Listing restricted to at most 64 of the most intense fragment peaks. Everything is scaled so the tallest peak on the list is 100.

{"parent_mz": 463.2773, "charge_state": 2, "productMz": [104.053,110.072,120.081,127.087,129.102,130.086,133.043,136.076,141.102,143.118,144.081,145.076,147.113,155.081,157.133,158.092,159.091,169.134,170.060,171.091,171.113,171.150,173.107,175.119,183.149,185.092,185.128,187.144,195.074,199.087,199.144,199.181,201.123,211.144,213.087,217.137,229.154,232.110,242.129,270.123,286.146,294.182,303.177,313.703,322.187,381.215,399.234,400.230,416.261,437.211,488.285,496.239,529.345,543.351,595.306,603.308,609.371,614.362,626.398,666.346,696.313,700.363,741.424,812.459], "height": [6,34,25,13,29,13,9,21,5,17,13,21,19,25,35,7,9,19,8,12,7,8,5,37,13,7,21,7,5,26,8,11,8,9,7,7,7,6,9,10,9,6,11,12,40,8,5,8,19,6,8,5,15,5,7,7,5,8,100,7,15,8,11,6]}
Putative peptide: LADPLLQR - confident, 99%
Intensity explained: 32%
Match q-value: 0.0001
Protein match: Phenol 2-monooxygenase (NCU03023, Q7SGZ3)
Taxon: Neurospora crassa
Order not shown by the fragments: none
Labelled peaks:
a2	157.133
y1-17	158.092
y1	175.119
b2	185.128
y2	303.177
y5^2	313.703
y3-17	399.234
y3	416.261
y4	529.345
y5-17	609.371
y5	626.398
y6	741.424
y7	812.459

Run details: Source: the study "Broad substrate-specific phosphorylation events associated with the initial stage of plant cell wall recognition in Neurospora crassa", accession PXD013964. Sample origin: Neurospora crassa. Sample conditions: strain: FGSC 2489; genotype: wild type; medium: Vogel's salts, pre-grown on 2% sucrose; treatment: glucomannodextrins; dose: 2 mM; time: 2 minute. Enzyme: trypsin. The mass spectrometer was Q Exactive.